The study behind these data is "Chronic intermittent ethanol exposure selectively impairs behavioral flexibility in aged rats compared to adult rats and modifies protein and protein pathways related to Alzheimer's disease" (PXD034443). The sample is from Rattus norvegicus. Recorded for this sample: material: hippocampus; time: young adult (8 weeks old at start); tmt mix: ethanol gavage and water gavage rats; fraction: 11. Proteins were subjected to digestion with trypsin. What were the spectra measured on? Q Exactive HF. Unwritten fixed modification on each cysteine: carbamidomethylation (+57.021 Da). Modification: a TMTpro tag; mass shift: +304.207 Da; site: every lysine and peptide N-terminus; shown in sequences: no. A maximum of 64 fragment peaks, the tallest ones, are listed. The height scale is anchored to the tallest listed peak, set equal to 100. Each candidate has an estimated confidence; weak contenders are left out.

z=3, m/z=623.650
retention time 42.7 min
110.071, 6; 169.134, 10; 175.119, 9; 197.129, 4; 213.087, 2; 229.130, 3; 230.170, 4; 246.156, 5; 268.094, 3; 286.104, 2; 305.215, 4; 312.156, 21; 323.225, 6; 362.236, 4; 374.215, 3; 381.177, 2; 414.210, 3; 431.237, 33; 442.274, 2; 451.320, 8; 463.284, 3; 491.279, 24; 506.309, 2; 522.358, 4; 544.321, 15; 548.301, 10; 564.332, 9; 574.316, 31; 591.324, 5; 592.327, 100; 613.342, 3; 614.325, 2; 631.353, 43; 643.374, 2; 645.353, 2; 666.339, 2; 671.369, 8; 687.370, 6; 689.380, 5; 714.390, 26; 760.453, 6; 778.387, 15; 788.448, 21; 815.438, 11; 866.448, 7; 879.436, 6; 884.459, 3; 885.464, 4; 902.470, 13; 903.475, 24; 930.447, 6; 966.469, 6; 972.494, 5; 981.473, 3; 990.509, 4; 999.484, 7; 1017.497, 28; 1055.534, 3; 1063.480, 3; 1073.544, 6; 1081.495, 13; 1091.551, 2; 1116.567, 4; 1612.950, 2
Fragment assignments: 169.13 (int PV-CO), 175.12 (y1+), 197.13 (int PV), 229.13 (y2-NH3+), 246.16 (y2+), 305.22 (tag ion), 312.16 (int PVN(deam)), 362.24 (b1+), 374.22 (y3+), 414.21 (y4-NH3+), 431.24 (y4+), 463.28 (a2+), 491.28 (b2+), 544.32 (y5+), 564.33 (a3+), 574.32 (b3-H2O+), 592.33 (b3+), 613.34 (y6-H2O+), 614.33 (y6-NH3+), 631.35 (y6+), 671.37 (b4-H2O+), 689.38 (b4+), 714.39 (y7-CH4SO+), 760.45 (a5+), 778.39 (y7+), 788.45 (b5+), 815.44 (y8-CH4SO+), 879.44 (y8+), 885.46 (b6-H2O+), 902.47 (y9-CH4SO+), 903.48 (b6+), 966.47 (y9+), 972.49 (b7-H2O+), 990.51 (b7+), 1017.50 (y10-CH4SO+), 1063.48 (y10-H2O+), 1073.54 (b8-H2O+), 1081.50 (y10+), 1091.55 (b8+), 1116.57 (y11-CH4SO+)
Putative peptide: GETPVN(deam)STM(ox)SIGQAR 99%
Modifications: deamidation on N6 and oxidation on M9
Molecular formula: C70[13C]7H130N20[15N]2O29S
Matched intensity: 84%
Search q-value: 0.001
Protein: Guanine nucleotide-binding protein subunit gamma (Gng3, A6HZV1)
Protein positions: 3-17
Order not shown by the fragments: none